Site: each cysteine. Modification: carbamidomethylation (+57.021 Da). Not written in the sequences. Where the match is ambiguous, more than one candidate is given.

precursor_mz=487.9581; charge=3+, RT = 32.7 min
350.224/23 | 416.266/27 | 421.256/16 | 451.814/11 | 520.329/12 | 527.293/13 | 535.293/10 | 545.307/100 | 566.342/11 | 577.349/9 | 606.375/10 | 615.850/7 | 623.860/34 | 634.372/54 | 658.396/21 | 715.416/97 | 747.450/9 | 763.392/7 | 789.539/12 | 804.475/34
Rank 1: IHVAVGGLGIEQIR
Confidence: 0.99
PTMs: none
Calculated mass: 1460.8463 Da
Error: +4.2 ppm
Cleavages seen: 10 of 13
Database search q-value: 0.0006
Observed mass: 1460.852 Da
Order not shown by the fragments: I1-H2, Q12-R14
Annotated peaks:
- 350.22: b3
- 416.27: y3
- 421.26: b4
- 520.33: b5
- 527.29: y4-H2O
- 545.31: y4
- 577.35: b6
- 606.38: y12++
- 634.37: b7
- 658.40: y5
- 715.42: y6
- 747.45: b8
- 804.48: b9

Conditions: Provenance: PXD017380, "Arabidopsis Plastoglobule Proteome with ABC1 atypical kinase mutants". This sample is of Arabidopsis thaliana origin. The sample: strain: Col-0; time: 2.5 weeks growth; medium: soil, 16 hour photoperiod. The protein sample was treated with trypsin for digestion. The experiment used Q Exactive as its mass spectrometer.